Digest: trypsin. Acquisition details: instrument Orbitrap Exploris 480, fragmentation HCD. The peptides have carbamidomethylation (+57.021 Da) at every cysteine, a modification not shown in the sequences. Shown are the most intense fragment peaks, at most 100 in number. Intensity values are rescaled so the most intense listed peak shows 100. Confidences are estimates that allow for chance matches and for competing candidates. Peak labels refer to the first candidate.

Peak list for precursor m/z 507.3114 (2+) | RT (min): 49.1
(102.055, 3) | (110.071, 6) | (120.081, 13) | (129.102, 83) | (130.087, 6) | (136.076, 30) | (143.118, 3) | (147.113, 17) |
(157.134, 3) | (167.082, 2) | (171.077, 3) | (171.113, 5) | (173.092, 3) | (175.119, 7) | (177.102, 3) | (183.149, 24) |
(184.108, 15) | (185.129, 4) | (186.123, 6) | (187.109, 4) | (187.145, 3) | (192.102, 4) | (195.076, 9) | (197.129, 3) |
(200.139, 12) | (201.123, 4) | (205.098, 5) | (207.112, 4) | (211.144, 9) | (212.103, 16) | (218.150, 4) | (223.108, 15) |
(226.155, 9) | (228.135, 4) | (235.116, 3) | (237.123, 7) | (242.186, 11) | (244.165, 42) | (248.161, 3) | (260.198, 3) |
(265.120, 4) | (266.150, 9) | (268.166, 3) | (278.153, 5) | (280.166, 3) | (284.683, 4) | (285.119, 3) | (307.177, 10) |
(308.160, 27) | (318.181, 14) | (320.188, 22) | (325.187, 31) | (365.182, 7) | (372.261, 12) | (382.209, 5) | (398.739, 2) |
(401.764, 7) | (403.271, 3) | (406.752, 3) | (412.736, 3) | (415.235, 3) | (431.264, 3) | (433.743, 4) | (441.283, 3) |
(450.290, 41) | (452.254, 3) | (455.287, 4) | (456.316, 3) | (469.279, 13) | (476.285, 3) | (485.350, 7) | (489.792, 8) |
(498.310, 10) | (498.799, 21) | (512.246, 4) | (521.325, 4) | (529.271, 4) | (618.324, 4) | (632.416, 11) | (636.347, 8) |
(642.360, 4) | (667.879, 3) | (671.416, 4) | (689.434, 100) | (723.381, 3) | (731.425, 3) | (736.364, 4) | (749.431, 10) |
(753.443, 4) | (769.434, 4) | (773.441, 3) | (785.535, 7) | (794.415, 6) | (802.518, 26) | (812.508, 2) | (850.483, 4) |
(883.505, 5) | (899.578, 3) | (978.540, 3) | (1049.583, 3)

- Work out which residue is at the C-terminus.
  Lysine, K.

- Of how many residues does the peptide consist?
  It contains 9 residues.

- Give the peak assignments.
  147.113: y1 | 244.165: y2 | 372.261: y3 | 485.350: y4 | 632.416: y5 | 689.434: y6 | 802.518: y7 | 401.764: y7++ | 899.578: y8 | 450.290: y8++ | 212.103: b2 | 325.187: b3 | 382.209: b4 | 529.271: b5 | 642.360: b6 | 129.102: y1-H2O | 130.087: y1-NH3 | 226.155: y2-H2O | 195.076: b2-NH3 | 307.177: b3-H2O | 308.160: b3-NH3 | 365.182: b4-NH3 | 512.246: b5-NH3 | 850.483: b8-NH3 | 184.108: a2 | 498.310: prec-H2O++ | 498.799: prec-NH3++ | 143.118: internal-IG-CO | 171.113: internal-IG | 177.102: internal-GF-CO | 183.149: internal-PI-CO | 205.098: internal-GF | 211.144: internal-PI | 242.186: internal-IK | 268.166: internal-PIG | 318.181: internal-IGF | 415.235: internal-PIGF | 431.264: internal-IGFI | 120.081: imm. F

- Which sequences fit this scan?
  - NPIGFIKPK - 0.99

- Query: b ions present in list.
  b2, b3, b4, b5 and b6.

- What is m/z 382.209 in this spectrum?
  The peak at m/z 382.209 belongs to b4, i.e. the first 4 residues (NPIG), charge 1+.